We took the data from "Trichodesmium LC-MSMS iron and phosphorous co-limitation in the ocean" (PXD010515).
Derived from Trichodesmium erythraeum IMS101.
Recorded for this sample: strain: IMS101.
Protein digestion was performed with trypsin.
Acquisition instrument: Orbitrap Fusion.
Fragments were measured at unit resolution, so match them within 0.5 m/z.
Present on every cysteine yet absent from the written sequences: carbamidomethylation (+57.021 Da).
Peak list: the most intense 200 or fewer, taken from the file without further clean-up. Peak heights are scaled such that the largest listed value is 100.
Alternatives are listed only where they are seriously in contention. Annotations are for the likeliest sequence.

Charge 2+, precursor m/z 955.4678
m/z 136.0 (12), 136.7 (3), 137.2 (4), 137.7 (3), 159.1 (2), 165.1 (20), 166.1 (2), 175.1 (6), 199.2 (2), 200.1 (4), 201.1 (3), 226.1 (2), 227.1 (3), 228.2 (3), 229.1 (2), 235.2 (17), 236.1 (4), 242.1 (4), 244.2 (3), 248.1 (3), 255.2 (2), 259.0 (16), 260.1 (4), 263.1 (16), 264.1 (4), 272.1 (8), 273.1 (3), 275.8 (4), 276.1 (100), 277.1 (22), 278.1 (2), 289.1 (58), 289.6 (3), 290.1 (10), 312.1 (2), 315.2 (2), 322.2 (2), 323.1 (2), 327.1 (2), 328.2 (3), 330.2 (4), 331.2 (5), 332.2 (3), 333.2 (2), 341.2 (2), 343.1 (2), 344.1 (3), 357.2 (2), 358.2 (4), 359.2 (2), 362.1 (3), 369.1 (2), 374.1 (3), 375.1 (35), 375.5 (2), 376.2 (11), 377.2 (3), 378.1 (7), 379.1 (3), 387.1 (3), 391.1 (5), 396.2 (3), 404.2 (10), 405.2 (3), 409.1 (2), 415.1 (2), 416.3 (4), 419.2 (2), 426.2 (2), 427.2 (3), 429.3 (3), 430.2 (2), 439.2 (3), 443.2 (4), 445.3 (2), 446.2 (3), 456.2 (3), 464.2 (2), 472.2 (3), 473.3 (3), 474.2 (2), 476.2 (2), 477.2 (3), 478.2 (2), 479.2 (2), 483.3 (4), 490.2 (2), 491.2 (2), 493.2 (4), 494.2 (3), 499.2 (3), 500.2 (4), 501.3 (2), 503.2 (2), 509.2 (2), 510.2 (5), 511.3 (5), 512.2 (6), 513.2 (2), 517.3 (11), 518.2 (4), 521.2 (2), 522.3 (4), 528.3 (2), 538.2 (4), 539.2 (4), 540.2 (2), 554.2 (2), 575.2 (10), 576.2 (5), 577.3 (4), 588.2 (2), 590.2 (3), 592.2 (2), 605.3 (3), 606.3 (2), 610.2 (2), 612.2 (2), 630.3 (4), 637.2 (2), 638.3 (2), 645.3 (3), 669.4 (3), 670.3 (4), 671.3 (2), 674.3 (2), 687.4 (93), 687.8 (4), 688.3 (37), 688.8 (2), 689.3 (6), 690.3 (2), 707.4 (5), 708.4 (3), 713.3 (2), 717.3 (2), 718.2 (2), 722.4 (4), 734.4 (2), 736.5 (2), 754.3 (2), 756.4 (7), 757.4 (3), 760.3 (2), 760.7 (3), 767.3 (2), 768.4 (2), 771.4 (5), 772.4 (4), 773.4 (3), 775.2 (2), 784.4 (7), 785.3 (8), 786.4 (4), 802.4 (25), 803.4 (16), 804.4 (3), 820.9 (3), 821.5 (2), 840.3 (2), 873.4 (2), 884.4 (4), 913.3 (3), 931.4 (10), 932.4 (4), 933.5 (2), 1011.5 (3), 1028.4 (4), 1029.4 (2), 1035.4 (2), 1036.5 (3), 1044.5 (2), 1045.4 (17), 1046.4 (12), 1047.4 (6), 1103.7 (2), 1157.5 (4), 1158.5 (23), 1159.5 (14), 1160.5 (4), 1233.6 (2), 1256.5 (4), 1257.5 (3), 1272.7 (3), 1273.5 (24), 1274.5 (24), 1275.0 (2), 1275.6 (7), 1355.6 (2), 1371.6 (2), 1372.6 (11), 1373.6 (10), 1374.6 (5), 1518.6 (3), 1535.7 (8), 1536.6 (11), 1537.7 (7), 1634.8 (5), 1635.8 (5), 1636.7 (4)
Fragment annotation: y1 +R at 175.1, y2 +N at 289.1, y3 +D at 404.2, y4 +L at 517.3, y5 +I at 630.3, y6 +G at 687.4, y7 +N[+0.9840] at 802.4, y8 +E at 931.4, y9 +N at 1045.4, y10 +L at 1158.5, y11 +D at 1273.5, y12 +V at 1372.6, y13 +Y at 1535.7, y14 +V at 1634.8, b2 +FQ at 276.1, b3 +V at 375.1, b4 +Y at 538.2, y2-NH3 at 272.1, y3-NH3 at 387.1, y4-H2O at 499.2, y4-NH3 at 500.2, y6-NH3 at 670.3, y7-H2O at 784.4, y7-NH3 at 785.3, y9-NH3 at 1028.4, y11-NH3 at 1256.5, y12-NH3 at 1355.6, b2-NH3 at 259.0, b3-H2O at 357.2, b3-NH3 at 358.2, b4-NH3 at 521.2, b6-H2O at 734.4, a2 at 248.1, a4 at 510.2, immonium Y at 136.0, y3 iso1 at 405.2, y4 iso1 at 518.2, y7-NH3 iso1 at 786.4, y7 iso1 at 803.4, y8 iso1 at 932.4, y9-NH3 iso1 at 1029.4, y9 iso1 at 1046.4, y10 iso1 at 1159.5, y11-NH3 iso1 at 1257.5, y11 iso1 at 1274.5, y12 iso1 at 1373.6, y14 iso1 at 1635.8
Proposed sequence: FQVYVDLNEN[+0.9840]GILDNR
ID confidence: 98%
Next best: none
Bonds covered: 14 of 15; Residues whose order the peaks leave open: F1-Q2